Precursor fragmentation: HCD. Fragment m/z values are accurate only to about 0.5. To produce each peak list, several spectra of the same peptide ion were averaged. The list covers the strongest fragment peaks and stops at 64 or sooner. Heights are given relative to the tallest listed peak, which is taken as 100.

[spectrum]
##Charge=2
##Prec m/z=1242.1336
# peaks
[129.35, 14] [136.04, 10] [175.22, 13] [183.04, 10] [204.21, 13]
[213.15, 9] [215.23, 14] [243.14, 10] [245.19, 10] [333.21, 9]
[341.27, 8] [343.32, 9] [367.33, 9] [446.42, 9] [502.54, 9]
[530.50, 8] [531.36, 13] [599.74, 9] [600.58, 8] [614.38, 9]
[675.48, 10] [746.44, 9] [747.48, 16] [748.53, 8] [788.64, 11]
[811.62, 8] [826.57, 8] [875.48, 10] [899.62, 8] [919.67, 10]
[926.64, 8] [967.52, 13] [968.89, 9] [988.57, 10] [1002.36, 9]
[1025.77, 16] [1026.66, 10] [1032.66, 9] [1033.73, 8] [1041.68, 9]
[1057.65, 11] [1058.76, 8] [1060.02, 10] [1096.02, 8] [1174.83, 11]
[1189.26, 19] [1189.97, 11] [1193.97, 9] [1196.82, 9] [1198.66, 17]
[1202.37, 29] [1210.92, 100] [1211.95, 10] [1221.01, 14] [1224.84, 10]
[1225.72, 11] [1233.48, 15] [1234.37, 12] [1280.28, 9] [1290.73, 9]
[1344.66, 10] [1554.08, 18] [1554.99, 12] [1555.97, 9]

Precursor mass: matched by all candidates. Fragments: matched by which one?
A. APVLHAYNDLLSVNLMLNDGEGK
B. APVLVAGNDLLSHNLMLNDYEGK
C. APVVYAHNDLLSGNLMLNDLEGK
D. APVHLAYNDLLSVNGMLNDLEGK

APVVYAHNDLLSGNLMLNDLEGK, listed as C. The b and y ions that match come to 3 for A, 4 for B, 14 for C and 7 for D.

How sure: 0.99
Annotation:
mz,ion
204.21,y2
333.21,y3
446.42,y4
675.48,y6
788.64,y7
919.67,y8
1032.66,y9
1290.73,y12
367.33,b4
530.50,b5
967.52,b9
1233.48,precursor-H2O++
136.04,imm Y